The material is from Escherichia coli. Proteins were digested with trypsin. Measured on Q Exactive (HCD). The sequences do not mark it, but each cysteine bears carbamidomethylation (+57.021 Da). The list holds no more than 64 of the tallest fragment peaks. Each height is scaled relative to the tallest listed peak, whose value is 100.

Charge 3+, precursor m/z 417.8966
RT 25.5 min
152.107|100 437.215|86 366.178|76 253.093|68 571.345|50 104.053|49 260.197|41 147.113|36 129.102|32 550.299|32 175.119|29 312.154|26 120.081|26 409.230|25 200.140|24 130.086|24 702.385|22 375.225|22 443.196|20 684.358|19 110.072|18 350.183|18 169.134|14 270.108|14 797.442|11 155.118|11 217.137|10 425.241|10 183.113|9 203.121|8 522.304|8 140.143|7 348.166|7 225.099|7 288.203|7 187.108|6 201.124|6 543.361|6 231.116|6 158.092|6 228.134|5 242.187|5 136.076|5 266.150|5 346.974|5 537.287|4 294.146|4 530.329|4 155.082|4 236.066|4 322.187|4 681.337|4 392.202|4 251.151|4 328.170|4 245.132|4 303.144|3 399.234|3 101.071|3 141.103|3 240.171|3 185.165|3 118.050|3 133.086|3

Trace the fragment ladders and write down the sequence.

The precursor sits at m/z 417.8966 with charge 3+, so the neutral mass is 1250.668 Da.

y ions read from the C-terminal end; the starting point is water plus a proton (19.018):
y1 147.113: +128.095 = K
y2 260.197: +113.084 = L/I
y3 375.225: +115.028 = D
y(n) 571.345: +196.120 = a gap that fits P + V (order open)
y(n) 702.385: +131.040 = M
What remains between the final y ion and the whole peptide (MH+)? 549.29 = residues left unassigned

In the b series, reading runs from the N-terminus and begins at a proton (1.007):
b2 253.093: +252.086 = a gap that fits D + H (order open)
b3 366.178: +113.085 = L/I
b4 437.215: +71.037 = A
b5 550.299: +113.084 = L/I
b6 681.337: +131.038 = M

From these steps alone: <252.086>LALM<196.120>DLK. L is written for L/I.

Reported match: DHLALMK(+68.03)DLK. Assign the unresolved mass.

252.086: DH, 252.086 by calculation
196.120: K(+68.03), 196.121 by calculation
The peptide's calculated mass is 1250.669 Da.

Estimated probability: 0.99
Peak identities: imm. M at 104.053, imm. H at 110.072, y1-H2O at 129.102, y1-NH3 at 130.086, y1 at 147.113, internal-LM-CO at 217.137, a2 at 225.099, y2-H2O at 242.187, internal-LM at 245.132, internal-HL at 251.151, b2 at 253.093, y2 at 260.197, internal-K(+68.03)D at 312.154, internal-HLA at 322.187, internal-MK(+68.03) at 328.170, b3-H2O at 348.166, b3 at 366.178, y3 at 375.225, y6-H2O^2+ at 399.234, internal-K(+68.03)DL at 425.241, b4 at 437.215, internal-MK(+68.03)D at 443.196, a5 at 522.304, b5 at 550.299, y4 at 571.345, b6 at 681.337, y5 at 702.385